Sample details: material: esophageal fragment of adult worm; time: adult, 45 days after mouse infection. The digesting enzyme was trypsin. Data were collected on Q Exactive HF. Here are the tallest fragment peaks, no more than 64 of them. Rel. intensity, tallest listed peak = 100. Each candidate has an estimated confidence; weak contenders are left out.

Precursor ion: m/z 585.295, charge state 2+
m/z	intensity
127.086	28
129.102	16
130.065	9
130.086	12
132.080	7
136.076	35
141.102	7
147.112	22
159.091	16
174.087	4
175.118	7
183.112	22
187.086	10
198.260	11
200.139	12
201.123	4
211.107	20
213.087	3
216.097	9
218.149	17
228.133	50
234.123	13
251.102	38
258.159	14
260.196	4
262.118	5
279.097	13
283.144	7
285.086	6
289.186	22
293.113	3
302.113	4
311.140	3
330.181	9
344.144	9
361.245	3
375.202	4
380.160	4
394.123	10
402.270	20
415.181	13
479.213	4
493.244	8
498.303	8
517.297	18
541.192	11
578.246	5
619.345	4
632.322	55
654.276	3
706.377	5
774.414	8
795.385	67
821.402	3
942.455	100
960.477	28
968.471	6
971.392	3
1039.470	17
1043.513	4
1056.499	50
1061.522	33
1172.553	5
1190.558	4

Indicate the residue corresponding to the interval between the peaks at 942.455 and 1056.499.
Peak-to-peak difference 114.044; matches asparagine (N), residue mass 114.043.

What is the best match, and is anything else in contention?
* INFYDDLAAK: 99%

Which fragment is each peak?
{"147.112": "y1 +K", "218.149": "y2 +A", "289.186": "y3 +A", "402.270": "y4 +L", "517.297": "y5 +D", "632.322": "y6 +D", "795.385": "y7 +Y", "942.455": "y8 +F", "1056.499": "y9 +N", "228.133": "b2 +IN", "375.202": "b3 +F", "129.102": "y1-H2O", "130.086": "y1-NH3", "201.123": "y2-NH3", "1039.470": "y9-NH3", "211.107": "b2-NH3", "200.139": "a2", "234.123": "int(NF-CO)", "251.102": "int(YD-CO)", "262.118": "int(NF)", "279.097": "int(YD)", "283.144": "int(FY-CO)", "311.140": "int(FY)", "344.144": "int(DDL)", "394.123": "int(YDD)", "415.181": "int(DDLA)", "541.192": "int(FYDD)", "136.076": "imm(Y)"}
Apparently also in the isolation window: VWDYETGEFEHTLK (3+), giving y2 260.196, y3 361.245, y4 498.303, y6 774.414, y8 960.477, y9 1061.522, y10 1190.558